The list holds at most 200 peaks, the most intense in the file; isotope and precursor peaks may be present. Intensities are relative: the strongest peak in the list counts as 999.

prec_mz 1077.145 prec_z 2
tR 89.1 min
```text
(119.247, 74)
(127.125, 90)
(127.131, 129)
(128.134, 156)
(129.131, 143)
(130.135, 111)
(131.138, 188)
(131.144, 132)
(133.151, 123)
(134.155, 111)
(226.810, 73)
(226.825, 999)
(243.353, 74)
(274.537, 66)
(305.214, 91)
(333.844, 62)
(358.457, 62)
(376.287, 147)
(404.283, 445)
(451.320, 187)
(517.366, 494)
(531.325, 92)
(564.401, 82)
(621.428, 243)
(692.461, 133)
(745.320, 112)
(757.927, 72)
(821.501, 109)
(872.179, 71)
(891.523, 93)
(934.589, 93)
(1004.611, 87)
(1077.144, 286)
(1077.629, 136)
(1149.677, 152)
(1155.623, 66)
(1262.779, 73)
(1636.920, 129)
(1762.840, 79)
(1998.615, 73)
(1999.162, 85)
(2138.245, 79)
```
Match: [TMTpro]-VLPNYLNTLEAGLK[TMTpro], probability 0.99
Modified residues: a TMTpro tag on the N-terminus and a TMTpro tag on K14
Molecular formula: C87[13C]14H167N19[15N]4O27
Monoisotopic mass: 2152.2753 Da
Intensity explained: 64%
Cleavages seen: 10 of 13
Source protein: Gst protein (gst, Q6MHF5)
Location: 132-145
Taxon: Bdellovibrio bacteriovorus
Assigned peaks:
* 517.366 = b2
* 404.283 = b1
* 1077.144 = parent^2
* 621.428 = y3
* 131.138 = tag reporter
* 451.320 = y1
* 128.134 = tag reporter
* 1149.677 = y8
* 376.287 = a1
* 129.131 = tag reporter
* 692.461 = y4
* 131.144 = tag reporter
* 127.131 = tag reporter
* 1636.920 = y12
* 133.151 = tag reporter
* 134.155 = tag reporter
* 130.135 = tag reporter
* 821.501 = y5
* 891.523 = b5
* 934.589 = y6
* 305.214 = intact tag
* 127.125 = tag reporter
* 1004.611 = b6
* 564.401 = y2
* 1262.779 = y9

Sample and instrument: Derived from Bdellovibrio bacteriovorus HD100. Recorded for this sample: strain: HD100 and K-12 MG1655; material: cell pellet; genotype: wild type; medium: Ca/HEPES buffer. The digesting enzyme was trypsin. The instrument used was Orbitrap Fusion Lumos.